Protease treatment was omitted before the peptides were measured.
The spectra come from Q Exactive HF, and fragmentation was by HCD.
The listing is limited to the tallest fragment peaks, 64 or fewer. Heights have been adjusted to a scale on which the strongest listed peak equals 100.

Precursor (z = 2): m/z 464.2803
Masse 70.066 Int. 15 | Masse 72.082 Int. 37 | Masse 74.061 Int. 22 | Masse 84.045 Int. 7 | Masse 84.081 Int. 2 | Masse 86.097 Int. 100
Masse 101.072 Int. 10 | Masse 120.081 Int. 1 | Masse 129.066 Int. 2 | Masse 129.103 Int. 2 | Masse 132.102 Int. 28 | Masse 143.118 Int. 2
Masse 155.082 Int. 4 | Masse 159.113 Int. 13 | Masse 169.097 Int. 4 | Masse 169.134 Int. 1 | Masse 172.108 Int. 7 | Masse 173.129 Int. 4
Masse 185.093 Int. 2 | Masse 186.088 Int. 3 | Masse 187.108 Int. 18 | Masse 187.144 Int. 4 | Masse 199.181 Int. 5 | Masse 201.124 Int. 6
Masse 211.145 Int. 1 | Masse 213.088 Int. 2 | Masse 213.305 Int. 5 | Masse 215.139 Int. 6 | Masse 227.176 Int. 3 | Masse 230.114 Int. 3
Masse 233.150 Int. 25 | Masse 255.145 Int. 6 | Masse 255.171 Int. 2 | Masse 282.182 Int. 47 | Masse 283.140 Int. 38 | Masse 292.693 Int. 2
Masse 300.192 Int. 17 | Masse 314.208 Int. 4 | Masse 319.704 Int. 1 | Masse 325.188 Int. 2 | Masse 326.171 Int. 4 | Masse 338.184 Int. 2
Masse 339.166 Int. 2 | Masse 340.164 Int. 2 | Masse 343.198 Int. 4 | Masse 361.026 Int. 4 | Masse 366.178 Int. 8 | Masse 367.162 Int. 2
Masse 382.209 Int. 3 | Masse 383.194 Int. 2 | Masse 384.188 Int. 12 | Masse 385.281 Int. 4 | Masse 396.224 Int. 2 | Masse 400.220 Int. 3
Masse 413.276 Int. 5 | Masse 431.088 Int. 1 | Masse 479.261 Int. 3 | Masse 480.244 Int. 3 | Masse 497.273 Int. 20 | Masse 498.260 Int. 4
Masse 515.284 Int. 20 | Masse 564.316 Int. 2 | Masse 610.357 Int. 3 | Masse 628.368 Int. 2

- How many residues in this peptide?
  Number of residues: 9.

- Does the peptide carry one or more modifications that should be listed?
  No, none to report.

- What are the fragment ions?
  imm. P = 70.066 | imm. V = 72.082 | imm. T = 74.061 | imm. Q-NH3 = 84.045 | imm. L/I = 86.097 | imm. Q = 101.072 | y_1 = 132.102 | int PG = 155.082 | a_2 = 159.113 | b_2-H2O = 169.097 | int SI-CO = 173.129 | int GQ = 186.088 | b_2 = 187.108 | int IL-CO = 199.181 | int SI = 201.124 | int LP = 211.145 | y_2-H2O = 215.139 | int IL = 227.176 | int QT = 230.114 | y_2 = 233.150 | b_3-H2O = 282.182 | int PGQ = 283.140 | b_3 = 300.192 | int SIL = 314.208 | y_3-H2O = 343.198 | int PGQT = 384.188 | a_4 = 385.281 | int LPGQ = 396.224 | y_4-H2O = 400.220 | b_4 = 413.276 | y_5-H2O = 497.273 | y_5-NH3 = 498.260 | y_5 = 515.284 | y_6-H2O = 610.357 | y_6 = 628.368

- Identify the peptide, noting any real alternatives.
  VSILPGQTL (confidence 99%)

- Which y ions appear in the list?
  y1, y2, y5 and y6.

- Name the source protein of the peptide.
  Retinoblastoma-like protein 1 (RBL1, P28749), residues 694 to 702.

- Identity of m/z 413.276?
  The m/z 413.276 peak is b_4, meaning the first 4 residues (VSIL), charge 1+.

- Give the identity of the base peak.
  The peak at m/z 86.097 comes from imm. L/I, that is, the immonium ion of leucine or isoleucine.